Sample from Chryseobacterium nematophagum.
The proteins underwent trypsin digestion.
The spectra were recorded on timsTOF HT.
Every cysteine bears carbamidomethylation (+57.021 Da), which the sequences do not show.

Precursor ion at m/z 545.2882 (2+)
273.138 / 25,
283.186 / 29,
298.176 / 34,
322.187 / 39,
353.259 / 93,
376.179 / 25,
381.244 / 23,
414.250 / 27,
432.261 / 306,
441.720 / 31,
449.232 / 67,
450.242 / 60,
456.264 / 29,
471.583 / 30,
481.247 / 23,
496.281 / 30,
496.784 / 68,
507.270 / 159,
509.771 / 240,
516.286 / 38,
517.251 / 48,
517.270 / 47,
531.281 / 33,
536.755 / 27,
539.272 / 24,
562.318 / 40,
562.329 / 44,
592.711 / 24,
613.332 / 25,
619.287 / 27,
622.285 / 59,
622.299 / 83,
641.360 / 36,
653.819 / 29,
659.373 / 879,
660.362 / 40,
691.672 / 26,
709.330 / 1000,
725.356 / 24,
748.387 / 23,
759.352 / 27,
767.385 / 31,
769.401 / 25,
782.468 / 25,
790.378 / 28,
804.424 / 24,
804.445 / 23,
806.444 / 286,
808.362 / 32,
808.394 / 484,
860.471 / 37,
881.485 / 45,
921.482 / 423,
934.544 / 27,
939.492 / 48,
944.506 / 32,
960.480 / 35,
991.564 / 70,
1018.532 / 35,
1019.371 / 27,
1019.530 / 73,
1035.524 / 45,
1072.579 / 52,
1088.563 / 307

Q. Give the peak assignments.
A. 322.187 [y2]; 450.242 [y3]; 507.270 [y4]; 622.299 [y5]; 709.330 [y6]; 808.394 [y7]; 921.482 [y8]; 1018.532 [y9]; 509.771 [y9++]; 381.244 [b4]; 790.378 [y7-H2O]

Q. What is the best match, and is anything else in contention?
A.
  APLVSDGQFR, probability 99%
Likely interfering peptide: VGKFPLSASGK [z=2] - 432.261 [b4]; 562.318 [y6]; 659.373 [y7]; 806.444 [y8]; 991.564 [y10]